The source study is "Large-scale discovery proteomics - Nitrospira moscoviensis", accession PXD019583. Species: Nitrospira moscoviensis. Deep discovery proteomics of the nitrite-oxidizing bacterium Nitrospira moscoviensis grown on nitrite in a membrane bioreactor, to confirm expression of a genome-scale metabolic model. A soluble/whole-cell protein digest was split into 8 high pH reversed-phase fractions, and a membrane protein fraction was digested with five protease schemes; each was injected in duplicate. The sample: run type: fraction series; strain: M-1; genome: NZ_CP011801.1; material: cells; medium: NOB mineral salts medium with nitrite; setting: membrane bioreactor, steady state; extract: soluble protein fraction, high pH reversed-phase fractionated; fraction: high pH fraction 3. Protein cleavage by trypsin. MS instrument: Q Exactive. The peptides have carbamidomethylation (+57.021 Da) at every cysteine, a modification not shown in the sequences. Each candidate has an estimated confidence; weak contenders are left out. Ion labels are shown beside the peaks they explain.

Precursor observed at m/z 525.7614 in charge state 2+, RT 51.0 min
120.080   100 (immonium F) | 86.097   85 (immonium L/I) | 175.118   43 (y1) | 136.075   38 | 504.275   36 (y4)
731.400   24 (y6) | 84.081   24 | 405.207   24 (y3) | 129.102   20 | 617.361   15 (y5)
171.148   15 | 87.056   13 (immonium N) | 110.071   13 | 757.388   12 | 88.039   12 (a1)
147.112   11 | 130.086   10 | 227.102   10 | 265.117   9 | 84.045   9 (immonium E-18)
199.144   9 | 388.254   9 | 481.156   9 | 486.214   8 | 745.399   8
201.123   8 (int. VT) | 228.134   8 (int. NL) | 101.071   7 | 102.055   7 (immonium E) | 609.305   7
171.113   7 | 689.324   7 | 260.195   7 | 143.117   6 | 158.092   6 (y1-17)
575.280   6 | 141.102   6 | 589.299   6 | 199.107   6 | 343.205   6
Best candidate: DGFNLVTER
Confidence: 0.99
Next best: none found
Error: -5.6 ppm; Matched intensity: 59%; Cleavages seen: 5 of 8; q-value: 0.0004; Organism: Nitrospira moscoviensis